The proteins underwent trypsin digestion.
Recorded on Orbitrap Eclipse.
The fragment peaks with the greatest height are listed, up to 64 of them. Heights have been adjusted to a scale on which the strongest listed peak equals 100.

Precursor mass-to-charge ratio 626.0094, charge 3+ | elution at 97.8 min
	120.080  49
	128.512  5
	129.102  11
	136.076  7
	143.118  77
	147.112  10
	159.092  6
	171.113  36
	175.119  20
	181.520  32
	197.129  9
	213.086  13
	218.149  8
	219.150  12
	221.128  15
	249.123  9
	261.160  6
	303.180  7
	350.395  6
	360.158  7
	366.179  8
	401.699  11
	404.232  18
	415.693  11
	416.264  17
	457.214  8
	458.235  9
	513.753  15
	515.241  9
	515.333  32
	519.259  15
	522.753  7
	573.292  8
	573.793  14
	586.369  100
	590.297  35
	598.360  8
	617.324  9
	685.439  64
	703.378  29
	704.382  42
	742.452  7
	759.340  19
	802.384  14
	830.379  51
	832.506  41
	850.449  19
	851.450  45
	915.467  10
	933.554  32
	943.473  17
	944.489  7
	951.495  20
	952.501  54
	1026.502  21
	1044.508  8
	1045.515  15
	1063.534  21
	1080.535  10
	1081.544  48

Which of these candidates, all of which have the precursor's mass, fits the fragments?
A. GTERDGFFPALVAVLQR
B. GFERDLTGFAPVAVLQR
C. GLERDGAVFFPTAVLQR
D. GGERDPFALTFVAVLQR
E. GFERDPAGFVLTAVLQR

D (GGERDPFALTFVAVLQR). The b and y ions that match come to 7 for A, 7 for B, 7 for C, 15 for D and 8 for E.

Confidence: high, 99%
Annotation: 120.080 = Imm-F; 143.118 = internal-VA-CO; 171.113 = internal-VA; 175.119 = y(1); 213.086 = internal-DP; 221.128 = internal-TF-CO; 249.123 = internal-TF; 303.180 = y(2); 360.158 = internal-DPF; 415.693 = b(8)++; 416.264 = y(3); 513.753 = b(10)-H2O++; 515.333 = y(4); 522.753 = b(10)++; 586.369 = y(5); 685.439 = y(6); 759.340 = b(7); 802.384 = a(8); 830.379 = b(8); 832.506 = y(7); 851.450 = b(16)++; 915.467 = a(9); 933.554 = y(8); 943.473 = b(9); 1026.502 = b(10)-H2O; 1044.508 = b(10)